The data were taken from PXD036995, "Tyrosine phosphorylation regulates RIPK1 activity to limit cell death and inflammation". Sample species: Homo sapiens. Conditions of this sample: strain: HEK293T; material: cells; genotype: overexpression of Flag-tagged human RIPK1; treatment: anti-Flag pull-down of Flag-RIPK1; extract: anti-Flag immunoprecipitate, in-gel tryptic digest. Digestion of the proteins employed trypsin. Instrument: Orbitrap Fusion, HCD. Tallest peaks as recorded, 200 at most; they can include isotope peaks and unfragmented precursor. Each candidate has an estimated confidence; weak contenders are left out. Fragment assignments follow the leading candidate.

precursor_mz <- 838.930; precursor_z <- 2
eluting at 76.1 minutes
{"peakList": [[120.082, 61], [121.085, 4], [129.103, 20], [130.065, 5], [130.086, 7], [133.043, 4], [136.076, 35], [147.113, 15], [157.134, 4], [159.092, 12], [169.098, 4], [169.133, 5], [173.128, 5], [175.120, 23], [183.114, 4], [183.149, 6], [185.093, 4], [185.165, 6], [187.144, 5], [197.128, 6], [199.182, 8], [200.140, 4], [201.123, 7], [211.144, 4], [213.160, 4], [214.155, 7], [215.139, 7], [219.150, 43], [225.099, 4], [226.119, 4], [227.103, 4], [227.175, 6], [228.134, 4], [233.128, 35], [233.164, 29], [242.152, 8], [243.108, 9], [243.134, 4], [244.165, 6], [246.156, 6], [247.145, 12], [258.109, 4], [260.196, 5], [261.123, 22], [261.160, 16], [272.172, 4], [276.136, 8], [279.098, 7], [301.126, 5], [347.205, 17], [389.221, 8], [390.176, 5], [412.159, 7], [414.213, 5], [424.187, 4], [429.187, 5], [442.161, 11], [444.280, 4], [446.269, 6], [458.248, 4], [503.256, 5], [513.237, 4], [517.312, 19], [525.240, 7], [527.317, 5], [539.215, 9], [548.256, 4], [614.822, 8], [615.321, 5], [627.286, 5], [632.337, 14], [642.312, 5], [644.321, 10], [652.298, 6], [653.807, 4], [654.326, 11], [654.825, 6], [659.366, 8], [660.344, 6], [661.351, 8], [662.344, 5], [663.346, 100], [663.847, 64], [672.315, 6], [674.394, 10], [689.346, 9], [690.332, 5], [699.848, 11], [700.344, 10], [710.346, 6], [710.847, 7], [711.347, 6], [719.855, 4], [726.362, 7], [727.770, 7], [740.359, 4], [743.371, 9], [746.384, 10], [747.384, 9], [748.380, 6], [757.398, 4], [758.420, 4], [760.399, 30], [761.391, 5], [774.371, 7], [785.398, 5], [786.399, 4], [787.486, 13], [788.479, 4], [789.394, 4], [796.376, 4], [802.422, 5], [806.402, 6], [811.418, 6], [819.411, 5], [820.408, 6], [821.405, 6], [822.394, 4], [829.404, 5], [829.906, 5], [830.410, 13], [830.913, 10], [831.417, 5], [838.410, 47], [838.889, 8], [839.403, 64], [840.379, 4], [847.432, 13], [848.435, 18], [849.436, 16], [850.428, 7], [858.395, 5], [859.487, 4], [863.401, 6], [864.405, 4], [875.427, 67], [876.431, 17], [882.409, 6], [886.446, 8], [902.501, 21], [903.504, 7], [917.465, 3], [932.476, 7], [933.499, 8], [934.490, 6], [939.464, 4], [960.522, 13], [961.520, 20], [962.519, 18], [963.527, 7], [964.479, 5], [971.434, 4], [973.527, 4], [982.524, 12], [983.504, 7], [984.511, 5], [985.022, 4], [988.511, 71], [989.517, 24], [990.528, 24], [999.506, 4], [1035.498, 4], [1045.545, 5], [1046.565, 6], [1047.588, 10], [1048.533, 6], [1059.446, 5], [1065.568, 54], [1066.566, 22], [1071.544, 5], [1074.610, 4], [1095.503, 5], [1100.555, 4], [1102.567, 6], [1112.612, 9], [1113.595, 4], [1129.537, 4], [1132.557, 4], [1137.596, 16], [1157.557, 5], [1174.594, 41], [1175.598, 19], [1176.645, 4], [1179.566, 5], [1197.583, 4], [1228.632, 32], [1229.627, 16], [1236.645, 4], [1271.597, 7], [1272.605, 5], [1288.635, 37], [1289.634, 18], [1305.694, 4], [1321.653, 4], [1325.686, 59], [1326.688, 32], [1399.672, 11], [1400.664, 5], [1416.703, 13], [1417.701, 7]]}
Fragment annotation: F immonium 120.08, F immonium 13C 121.09, W immonium 159.09, y1+ 175.12, a2+ 233.16, y2+ 246.16, b2+ 261.16, y3+ 347.21, b3+ 389.22, internal FQN 390.18, internal NWL 414.21, internal QNW 429.19, y4+ 446.27, b4+ 503.26, y5+ 517.31, y6+ 632.34, a5+ 661.35, b5-NH3+ 672.32, b5+ 689.35, y12-H2O++ 699.85, y12-H2O++ 13C 700.34, y7-NH3+ 743.37, y7+ 760.40, b6-NH3+ 785.40, b6-NH3+ 13C 786.40, b6+ 802.42, prec-NH3++ 830.41, prec-NH3++ 13C 830.91, prec-NH3++ 13C2 831.42, y8-NH3+ 858.40, y8+ 875.43, y8+ 13C 876.43, b7+ 917.47, y9+ 988.51, y9+ 13C 989.52, y9+ 13C2 990.53, y10-NH3+ 1157.56, y10+ 1174.59, y10+ 13C 1175.60, y11-NH3+ 1271.60, y11-NH3+ 13C 1272.61, y11+ 1288.64, y11+ 13C 1289.63, y12-NH3+ 1399.67, y12-NH3+ 13C 1400.66, y12+ 1416.70, y12+ 13C 1417.70
ID: LFQNWLDQDAVTAR [99%]
PTMs: none | Share of listed intensity explained: 33% | Protein match: Leucine-rich repeat-containing protein 41 (LRRC41, Q15345) | Protein positions: 769-782 | Species: Homo sapiens | Neutral mass: 1675.845 Da | Residues whose order the peaks leave open: L1-F2